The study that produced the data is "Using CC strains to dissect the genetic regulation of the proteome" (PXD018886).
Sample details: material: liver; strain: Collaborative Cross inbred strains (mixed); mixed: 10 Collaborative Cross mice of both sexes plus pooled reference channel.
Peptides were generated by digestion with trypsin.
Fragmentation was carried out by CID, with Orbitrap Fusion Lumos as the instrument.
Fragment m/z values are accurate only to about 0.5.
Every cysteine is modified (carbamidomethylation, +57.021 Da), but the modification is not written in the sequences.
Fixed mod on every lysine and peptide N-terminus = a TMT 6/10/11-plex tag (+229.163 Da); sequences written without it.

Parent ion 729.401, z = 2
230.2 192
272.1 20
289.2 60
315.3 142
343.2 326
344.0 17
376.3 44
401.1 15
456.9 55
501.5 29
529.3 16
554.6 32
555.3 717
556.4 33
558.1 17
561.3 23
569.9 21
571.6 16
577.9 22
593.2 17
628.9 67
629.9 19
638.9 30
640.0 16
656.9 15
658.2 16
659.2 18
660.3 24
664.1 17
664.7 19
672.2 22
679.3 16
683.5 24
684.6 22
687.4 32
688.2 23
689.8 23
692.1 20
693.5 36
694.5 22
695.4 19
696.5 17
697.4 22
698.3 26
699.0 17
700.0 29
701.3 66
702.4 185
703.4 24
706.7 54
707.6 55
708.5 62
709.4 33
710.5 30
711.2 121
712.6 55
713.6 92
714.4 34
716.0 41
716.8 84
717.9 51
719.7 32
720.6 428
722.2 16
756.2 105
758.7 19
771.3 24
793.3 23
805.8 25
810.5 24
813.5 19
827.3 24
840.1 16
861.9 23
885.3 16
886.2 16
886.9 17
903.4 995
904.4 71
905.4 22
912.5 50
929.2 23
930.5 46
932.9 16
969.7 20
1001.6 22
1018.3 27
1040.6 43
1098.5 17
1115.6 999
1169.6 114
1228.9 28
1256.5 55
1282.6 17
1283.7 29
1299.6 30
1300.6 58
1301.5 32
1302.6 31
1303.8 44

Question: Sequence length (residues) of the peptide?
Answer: 10 amino acid residues.

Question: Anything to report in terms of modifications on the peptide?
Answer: No, nothing to report.

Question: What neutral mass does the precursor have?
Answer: Result 1456.787 Da; calc: (m/z − 1.00728) × 2.

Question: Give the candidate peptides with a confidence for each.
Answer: LPDFPLQENR
Confidence: very high, 99%
Lower-ranked matches: none

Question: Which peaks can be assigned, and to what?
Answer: y2 289.2, a1 315.3, b1 343.2, b3 555.3, b3+i 556.4, b4 702.4, b4+i 703.4, p-H2O^2 720.6, y7 903.4, y7+i 904.4, b6 912.5, b7 1040.6, y9 1115.6, b8 1169.6, b9 1283.7

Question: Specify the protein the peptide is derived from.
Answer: Zinc finger FYVE domain-containing protein 16 (Zfyve16, Q80U44), residues 323 to 332.

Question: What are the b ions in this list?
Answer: b1, b3, b4, b6, b7, b8 and b9.

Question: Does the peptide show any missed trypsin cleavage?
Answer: No missed sites.